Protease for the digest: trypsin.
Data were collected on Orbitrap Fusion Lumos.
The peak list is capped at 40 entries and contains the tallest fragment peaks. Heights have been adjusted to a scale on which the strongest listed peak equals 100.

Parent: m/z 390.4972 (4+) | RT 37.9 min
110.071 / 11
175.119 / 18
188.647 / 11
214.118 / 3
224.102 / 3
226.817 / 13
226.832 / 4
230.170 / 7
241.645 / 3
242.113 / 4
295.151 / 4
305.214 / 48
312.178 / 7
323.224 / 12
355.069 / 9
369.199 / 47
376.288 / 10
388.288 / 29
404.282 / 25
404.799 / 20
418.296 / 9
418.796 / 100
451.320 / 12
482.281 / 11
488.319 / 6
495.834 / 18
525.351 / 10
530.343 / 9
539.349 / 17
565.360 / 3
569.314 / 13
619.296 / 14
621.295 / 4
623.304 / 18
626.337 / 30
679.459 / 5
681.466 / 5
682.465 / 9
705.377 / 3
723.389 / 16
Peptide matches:
1. (+304.21)-VK(+304.21)PGSLGHR | 99%
Mods: a TMTpro tag on the N-terminus and a TMTpro tag on K2; Formula: C57[13C]14H121N17[15N]4O17; Precursor error: -0.2 ppm; Share of listed intensity explained: 66%; Stretches of unproven order: none
Labelled peaks:
110.071,H immonium
175.119,y(1)
224.102,internal PGS-H2O
241.645,y(4)^2+
242.113,internal PGS
295.151,y(2)-NH3
305.214,whole tag
312.178,y(2)
369.199,y(3)
376.288,a(1)
404.282,b(1)
418.796,b(2)^2+
482.281,y(4)
495.834,b(4)^2+
530.343,b(5)-H2O^2+
539.349,b(5)^2+
569.314,y(5)
626.337,y(6)
705.377,y(7)-H2O
723.389,y(7)